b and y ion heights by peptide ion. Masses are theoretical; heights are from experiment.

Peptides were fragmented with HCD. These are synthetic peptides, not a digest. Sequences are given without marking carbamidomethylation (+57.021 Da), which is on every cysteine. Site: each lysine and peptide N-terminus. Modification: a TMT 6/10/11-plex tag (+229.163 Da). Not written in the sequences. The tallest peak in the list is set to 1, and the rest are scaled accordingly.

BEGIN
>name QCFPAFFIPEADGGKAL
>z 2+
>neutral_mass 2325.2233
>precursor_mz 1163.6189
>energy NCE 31
"M/Z","Height","assignment"
"358.23","0.16","b(1)"
"518.26","0.23","b(2)"
"560.40","0.03","y(3)"
"617.42","0.03","y(4)"
"665.33","0.50","b(3)"
"674.44","0.51","y(5)"
"762.38","0.03","b(4)"
"789.47","0.11","y(6)"
"831.46","0.01","y(14)²⁺"
"833.42","0.14","b(5)"
"860.50","0.12","y(7)"
"980.49","0.21","b(6)"
"989.55","0.02","y(8)"
"1062.55","0.25","b(15)²⁺"
"1086.60","1.00","y(9)"
"1098.07","0.22","b(16)²⁺"
"1127.55","0.39","b(7)"
"1199.68","0.17","y(10)"
"1240.64","0.61","b(8)"
"1346.75","0.14","y(11)"
"1466.73","0.05","b(10)"
"1493.82","0.07","y(12)"
"1537.77","0.02","b(11)"
"1564.86","0.03","y(13)"
"1652.80","0.13","b(12)"
"1661.91","0.25","y(14)"
"1808.98","0.03","y(15)"
"1969.01","0.01","y(16)"
END

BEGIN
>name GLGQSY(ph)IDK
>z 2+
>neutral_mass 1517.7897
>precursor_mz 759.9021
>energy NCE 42
"M/Z","Height","assignment"
"287.19","0.56","b(1)"
"376.28","1.00","y(1)"
"400.28","0.31","b(2)"
"457.30","0.24","b(3)"
"491.30","0.22","y(2)"
"585.36","0.26","b(4)"
"604.39","0.13","y(3)"
"672.39","0.16","b(5)"
"847.42","0.03","y(4)"
"915.42","0.06","b(6)"
"934.45","0.05","y(5)"
"1028.50","0.03","b(7)"
"1119.53","0.04","y(7)"
"1143.53","0.10","b(8)"
"1232.61","0.01","y(8)"
END

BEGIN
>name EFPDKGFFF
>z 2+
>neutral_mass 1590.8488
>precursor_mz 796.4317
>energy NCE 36
"M/Z","Height","assignment"
"166.09","0.06","y(1)"
"313.15","0.08","y(2)"
"359.21","0.95","b(1)"
"506.28","0.68","b(2)"
"538.31","0.13","b(5)²⁺"
"566.82","0.24","b(6)²⁺"
"603.33","0.09","b(3)"
"617.33","0.05","y(8)²⁺"
"640.36","0.59","b(7)²⁺"
"713.89","0.38","b(8)²⁺"
"718.36","0.94","b(4)"
"874.50","0.84","y(5)"
"989.53","0.15","y(6)"
"1086.58","1.00","y(7)"
"1233.65","0.45","y(8)"
END

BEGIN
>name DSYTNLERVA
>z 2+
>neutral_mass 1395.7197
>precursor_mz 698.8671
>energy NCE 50
"M/Z","Height","assignment"
"189.12","0.16","y(2)"
"294.18","0.01","y(5)²⁺"
"345.20","1.00","b(1)"
"432.23","0.96","b(2)"
"474.27","0.06","y(4)"
"587.35","0.04","y(5)"
"595.29","0.59","b(3)"
"696.34","0.33","b(4)"
"701.39","0.03","y(6)"
"802.44","0.02","y(7)"
"810.38","0.41","b(5)"
"923.47","0.03","b(6)"
"1052.54","0.09","y(9)"
END